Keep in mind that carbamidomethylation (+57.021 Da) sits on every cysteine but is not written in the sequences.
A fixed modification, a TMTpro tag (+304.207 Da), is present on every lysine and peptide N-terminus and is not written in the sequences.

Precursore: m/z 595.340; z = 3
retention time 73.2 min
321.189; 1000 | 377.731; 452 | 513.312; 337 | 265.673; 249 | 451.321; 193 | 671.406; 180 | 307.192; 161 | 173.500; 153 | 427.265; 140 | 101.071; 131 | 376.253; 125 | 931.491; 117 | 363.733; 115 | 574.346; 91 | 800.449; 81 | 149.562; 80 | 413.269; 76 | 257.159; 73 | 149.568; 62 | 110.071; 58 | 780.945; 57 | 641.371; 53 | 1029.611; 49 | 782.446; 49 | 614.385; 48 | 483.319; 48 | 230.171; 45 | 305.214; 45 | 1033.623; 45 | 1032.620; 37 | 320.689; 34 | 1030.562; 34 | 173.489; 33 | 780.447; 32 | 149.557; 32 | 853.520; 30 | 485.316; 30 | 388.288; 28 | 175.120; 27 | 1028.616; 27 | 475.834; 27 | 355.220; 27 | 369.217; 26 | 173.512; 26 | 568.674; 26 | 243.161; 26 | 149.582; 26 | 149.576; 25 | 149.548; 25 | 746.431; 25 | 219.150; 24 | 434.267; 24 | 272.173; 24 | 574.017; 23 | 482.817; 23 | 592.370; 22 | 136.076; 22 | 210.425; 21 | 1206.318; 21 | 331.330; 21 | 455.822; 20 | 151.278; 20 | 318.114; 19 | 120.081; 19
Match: AHQLVMEGYK
Assignment confidence: 0.99
Share of listed intensity explained: 62%; Cleavages seen: 9 of 9; Source protein: Serine/threonine-protein phosphatase 4 catalytic subunit (Ppp4c, P97470); Taxon: Mus musculus; Neutral mass: 1782.998 Da; Order not fixed by the main ion series: none
Interpreted peaks:
321.189: b3²⁺
377.731: b4²⁺
513.312: b2
451.321: y1
671.406: y3
427.265: b5²⁺
101.071: immonium Q
376.253: b1
931.491: y5
800.449: y4
257.159: b2²⁺
110.071: immonium H
641.371: b3
782.446: y4-H2O
614.385: y2
305.214: tag ion
1030.562: y6
853.520: b5
485.316: a2
369.217: b4-NH3²⁺
136.076: immonium Y
318.114: MEG internal

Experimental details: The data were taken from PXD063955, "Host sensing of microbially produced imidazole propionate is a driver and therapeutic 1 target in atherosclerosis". The sample was taken from Mus musculus. Enzymatic digestion was performed using trypsin. The spectra come from Orbitrap Fusion, and fragmentation was by HCD.